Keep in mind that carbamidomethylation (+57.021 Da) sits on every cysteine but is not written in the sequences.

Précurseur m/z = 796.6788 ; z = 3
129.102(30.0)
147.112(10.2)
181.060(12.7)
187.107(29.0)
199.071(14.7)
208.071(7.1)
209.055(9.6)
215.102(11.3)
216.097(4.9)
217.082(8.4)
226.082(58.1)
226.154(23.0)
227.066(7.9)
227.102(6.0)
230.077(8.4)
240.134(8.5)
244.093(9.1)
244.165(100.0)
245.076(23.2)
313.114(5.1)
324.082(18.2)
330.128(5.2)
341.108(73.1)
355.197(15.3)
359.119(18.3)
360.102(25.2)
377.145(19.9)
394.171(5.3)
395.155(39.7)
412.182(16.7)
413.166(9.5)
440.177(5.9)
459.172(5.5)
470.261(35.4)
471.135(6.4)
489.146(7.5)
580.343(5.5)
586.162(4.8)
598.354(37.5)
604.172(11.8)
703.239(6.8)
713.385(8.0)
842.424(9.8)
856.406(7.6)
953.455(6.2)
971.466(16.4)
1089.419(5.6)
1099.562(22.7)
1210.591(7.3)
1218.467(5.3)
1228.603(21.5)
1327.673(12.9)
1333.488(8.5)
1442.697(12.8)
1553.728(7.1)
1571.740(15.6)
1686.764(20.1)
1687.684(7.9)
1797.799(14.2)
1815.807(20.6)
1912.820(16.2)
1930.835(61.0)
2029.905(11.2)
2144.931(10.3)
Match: ENDVDEDEDVEKEEDKPEPK 99%
Chemical formula: C97H150N24O46
Calculated monoisotopic mass: 2387.0136 Da
Precursor mass error: +0.4 ppm
Share of listed intensity explained: 79%
Bonds covered: 18 of 19
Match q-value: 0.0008
Precursor neutral mass: 2387.015 Da
Assignments:
147.112  y1
244.165  y2
187.107  y3 2+
470.261  y4
598.354  y5
713.385  y6
842.424  y7
971.466  y8
1099.562  y9
1228.603  y10
1327.673  y11
1442.697  y12
1571.740  y13
1686.764  y14
1815.807  y15
1930.835  y16
2029.905  y17
2144.931  y18
244.093  b2
359.119  b3
129.102  y1-H2O
226.154  y2-H2O
355.197  y3-H2O
580.343  y5-H2O
953.455  y8-H2O
1210.591  y10-H2O
1553.728  y13-H2O
1797.799  y15-H2O
1912.820  y16-H2O
226.082  b2-H2O
227.066  b2-NH3
341.108  b3-H2O
440.177  b4-H2O
216.097  a2
215.102  DV internal
217.082  DE-CO internal
227.102  PE internal
230.077  ND internal
245.076  DE internal
330.128  DVD internal
360.102  DED internal
459.172  DVDE internal
489.146  DEDE internal

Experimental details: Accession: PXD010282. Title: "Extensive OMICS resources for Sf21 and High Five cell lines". Organisms in this study: Spodoptera frugiperda and Trichoplusia ni. The sample: strain: Sf21; material: cells; extract: tryptic peptides, high pH reversed-phase prefractionated; method: MaxQuant Andromeda peak list, HCD FTMS. Cleaved with trypsin. Fragment peaks have been charge-reduced to 1+ wherever their charge could be determined.